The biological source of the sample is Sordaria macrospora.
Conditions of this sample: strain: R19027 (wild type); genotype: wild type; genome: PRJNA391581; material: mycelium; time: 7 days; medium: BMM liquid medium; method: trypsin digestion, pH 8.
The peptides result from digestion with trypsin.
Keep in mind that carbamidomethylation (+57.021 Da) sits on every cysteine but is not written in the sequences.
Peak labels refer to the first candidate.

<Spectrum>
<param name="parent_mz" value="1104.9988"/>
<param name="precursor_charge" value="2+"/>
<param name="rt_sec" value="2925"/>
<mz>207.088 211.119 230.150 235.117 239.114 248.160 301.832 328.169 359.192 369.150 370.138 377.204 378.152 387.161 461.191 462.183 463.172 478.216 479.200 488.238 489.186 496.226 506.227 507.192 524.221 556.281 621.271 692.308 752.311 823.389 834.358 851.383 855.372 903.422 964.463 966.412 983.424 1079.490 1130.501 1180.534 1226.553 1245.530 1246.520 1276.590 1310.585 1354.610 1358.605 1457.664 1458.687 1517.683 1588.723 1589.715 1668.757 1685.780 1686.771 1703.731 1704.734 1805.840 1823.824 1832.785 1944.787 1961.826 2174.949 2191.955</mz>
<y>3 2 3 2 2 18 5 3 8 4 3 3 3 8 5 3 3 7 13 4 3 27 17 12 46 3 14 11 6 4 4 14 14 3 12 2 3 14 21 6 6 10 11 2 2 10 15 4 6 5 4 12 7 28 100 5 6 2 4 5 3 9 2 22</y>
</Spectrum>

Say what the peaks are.
211.119	int(TH-CO)
230.150	y(2)-H2O
235.117	int(HP)
239.114	int(TH)
248.160	y(2)
328.169	int(PMV)
359.192	y(3)-H2O
369.150	b(4)-H2O
370.138	b(4)-NH3
377.204	y(3)
387.161	b(4)
488.238	y(4)-H2O
496.226	a(5)
507.192	b(5)-NH3
524.221	b(5)
556.281	int(PMVID)
621.271	b(6)
692.308	y(6)
752.311	b(7)
823.389	a(8)
834.358	b(8)-NH3
851.383	b(8)
855.372	y(7)
964.463	b(9)
966.412	y(8)-NH3
983.424	y(8)
1079.490	b(10)
1130.501	y(9)
1226.553	b(11)
1245.530	y(10)
1354.610	b(12)
1358.605	y(11)
1457.664	y(12)
1517.683	b(13)
1588.723	b(14)
1668.757	y(14)-NH3
1685.780	y(14)
1703.731	b(15)
1704.734	b(15)+i
1832.785	b(16)
1944.787	b(17)-NH3
1961.826	b(17)

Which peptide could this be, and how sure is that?
NGNTHPMVIDFQYADEETK (0.99)

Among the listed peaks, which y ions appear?
y2, y3, y6, y7, y8, y9, y10, y11, y12 and y14.

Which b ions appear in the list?
b4, b5, b6, b7, b8, b9, b10, b11, b12, b13, b14, b15, b16 and b17.

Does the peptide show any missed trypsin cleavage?
None.